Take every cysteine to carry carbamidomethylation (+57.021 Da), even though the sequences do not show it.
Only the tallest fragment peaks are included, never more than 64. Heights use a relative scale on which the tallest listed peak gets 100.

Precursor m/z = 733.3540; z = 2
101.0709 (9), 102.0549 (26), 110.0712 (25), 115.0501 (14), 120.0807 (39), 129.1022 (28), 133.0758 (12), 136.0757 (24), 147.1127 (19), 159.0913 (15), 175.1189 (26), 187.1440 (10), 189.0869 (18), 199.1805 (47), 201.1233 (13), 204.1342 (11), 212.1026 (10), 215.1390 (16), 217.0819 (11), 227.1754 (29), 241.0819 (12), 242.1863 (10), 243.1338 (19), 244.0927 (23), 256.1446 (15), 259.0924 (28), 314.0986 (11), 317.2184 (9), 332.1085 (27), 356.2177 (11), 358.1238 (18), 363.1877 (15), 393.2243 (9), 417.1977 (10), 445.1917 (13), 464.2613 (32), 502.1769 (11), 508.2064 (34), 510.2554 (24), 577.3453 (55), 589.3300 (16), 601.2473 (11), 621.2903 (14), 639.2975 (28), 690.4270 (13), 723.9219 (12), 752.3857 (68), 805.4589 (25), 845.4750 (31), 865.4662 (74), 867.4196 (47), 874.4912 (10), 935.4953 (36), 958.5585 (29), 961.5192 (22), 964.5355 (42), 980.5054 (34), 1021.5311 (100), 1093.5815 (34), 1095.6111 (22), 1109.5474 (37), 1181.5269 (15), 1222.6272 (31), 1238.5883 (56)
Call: GGEEEVILEFTDK
How sure: very high, 99%
Modifications: none
Monoisotopic mass: 1464.6984 Da
Precursor mass error: -3.4 ppm
Matched intensity: 32%
Protein match: Lysine-specific demethylase JMJ29-like (LOC107783445, A0AC58TMB7)
Measured neutral mass: 1464.693 Da
Residues whose order the peaks leave open: T11-D12
Peak identities: immonium E (102.0549), b2+ (115.0501), immonium F (120.0807), y1-H2O+ (129.1022), y1+ (147.1127), b3+ (244.0927), ILE internal (356.2177), y3+ (363.1877), b5+ (502.1769), y4+ (510.2554), b6+ (601.2473), y5-H2O+ (621.2903), y5+ (639.2975), y6+ (752.3857), y7+ (865.4662), y8+ (964.5355), y9+ (1093.5815), y10+ (1222.6272)

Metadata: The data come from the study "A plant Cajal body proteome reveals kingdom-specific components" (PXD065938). In terms of species, the sample is from Nicotiana benthamiana. The sample: material: leaf nuclear fractions and isolated Cajal bodies; extract: fluorescence-activated sorted nuclei and particles, crosslink reversed; method: label-free, Orbitrap Exploris 480, top20 HCD; pooled peak list. The peptides come from proteins digested with trypsin. Fragment m/z values are singly charged equivalents where a charge could be assigned, and as recorded otherwise.